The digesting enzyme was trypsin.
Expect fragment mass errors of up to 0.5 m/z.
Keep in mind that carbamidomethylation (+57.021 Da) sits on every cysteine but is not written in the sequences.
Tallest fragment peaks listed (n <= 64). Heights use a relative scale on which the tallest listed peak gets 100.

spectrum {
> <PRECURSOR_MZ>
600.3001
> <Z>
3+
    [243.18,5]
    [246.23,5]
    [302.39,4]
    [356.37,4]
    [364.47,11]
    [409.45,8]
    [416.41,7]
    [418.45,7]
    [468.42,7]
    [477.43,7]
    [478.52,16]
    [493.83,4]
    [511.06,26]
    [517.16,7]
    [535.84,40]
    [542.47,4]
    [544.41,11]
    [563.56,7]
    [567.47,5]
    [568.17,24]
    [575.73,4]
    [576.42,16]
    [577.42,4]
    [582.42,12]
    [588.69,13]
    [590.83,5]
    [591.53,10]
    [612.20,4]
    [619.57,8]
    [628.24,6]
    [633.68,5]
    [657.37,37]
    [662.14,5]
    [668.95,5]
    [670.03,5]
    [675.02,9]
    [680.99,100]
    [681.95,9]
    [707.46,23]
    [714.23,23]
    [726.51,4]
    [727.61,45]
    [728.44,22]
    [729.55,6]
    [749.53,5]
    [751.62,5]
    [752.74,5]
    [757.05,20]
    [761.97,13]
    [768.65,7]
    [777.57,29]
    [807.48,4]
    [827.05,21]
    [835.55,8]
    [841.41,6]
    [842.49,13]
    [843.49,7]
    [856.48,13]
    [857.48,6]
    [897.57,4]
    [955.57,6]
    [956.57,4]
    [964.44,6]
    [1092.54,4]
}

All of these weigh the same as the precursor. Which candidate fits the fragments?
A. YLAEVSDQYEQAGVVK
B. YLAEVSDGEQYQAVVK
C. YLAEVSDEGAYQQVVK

The answer is B, YLAEVSDGEQYQAVVK.

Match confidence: confident
Fragment assignments: y2+ +VK at 246.23, y4+ +AV at 416.41, y5+ +Q at 544.41, y6+ +Y at 707.46, y7+ +Q at 835.55, y12++ at 662.14, y13++ +E at 726.51, y14++ +A at 761.97, b4+ at 477.43, b5+ +V at 576.42, b10+ at 1092.54, b13++ +YQA at 727.61, b14++ +V at 777.57, b15++ +V at 827.05, b5+ isotope at 577.42